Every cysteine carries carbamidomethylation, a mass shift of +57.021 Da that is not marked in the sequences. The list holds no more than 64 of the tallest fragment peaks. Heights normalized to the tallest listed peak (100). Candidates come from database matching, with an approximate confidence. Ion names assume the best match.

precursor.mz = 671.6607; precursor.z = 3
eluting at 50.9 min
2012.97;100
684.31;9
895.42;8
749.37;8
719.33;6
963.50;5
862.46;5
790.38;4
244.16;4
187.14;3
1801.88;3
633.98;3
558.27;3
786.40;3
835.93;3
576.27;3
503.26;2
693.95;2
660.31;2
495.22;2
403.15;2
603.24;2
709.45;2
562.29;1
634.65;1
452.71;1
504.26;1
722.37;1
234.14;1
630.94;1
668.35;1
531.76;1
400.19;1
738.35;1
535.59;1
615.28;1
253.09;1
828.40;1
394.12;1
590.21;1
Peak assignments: 749.37 (y7); 862.46 (y8); 963.50 (y9); 668.35 (y12++); 1801.88 (y17); 576.27 (b11++); 828.40 (y15-H2O++); 2012.97 (precursor)
Sequence: NPGANHSPQFTIDESALSK
Chance of being right: 90%
Also possible: none
Modified residues: none
Elemental formula: C86H133N25O31
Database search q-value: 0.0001
Source protein: Carboxypeptidase (CPM_0649, A0A1N5TRZ1)
Observed mass: 2011.960 Da
Order taken from the database: N1-P2, G3-S7, P8-F10, D13-K19

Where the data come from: This one is from Cuniculiplasma divulgatum. The peptides come from proteins digested with trypsin.